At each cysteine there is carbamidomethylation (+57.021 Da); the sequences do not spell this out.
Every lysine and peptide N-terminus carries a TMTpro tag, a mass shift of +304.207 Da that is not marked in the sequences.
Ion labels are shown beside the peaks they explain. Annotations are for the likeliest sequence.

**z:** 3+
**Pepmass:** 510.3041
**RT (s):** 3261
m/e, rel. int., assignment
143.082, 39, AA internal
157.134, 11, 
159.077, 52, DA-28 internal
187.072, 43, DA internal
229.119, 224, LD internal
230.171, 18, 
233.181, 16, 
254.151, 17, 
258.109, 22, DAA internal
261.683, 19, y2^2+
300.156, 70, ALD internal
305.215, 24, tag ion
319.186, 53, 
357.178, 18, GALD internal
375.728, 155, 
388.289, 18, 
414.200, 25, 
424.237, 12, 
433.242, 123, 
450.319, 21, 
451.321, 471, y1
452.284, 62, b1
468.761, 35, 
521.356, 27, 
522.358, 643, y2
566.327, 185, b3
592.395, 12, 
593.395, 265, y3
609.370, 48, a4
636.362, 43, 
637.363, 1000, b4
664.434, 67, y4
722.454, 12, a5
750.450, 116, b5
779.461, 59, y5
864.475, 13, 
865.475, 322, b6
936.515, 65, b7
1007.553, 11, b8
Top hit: FGGALDAAAK (firm, 99%)
Mods: only the fixed ones | Elemental formula: C57[13C]14H115N13[15N]4O19 | Calculated monoisotopic mass: 1527.8906 Da | Precursor mass error: -0.1 ppm | From protein: ATP-citrate synthase (Acly, Q91V92)

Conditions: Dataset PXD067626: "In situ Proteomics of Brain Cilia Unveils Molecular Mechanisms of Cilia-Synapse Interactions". The sample was taken from Mus musculus. The digestion used trypsin. Tandem mass spectra were obtained by HCD.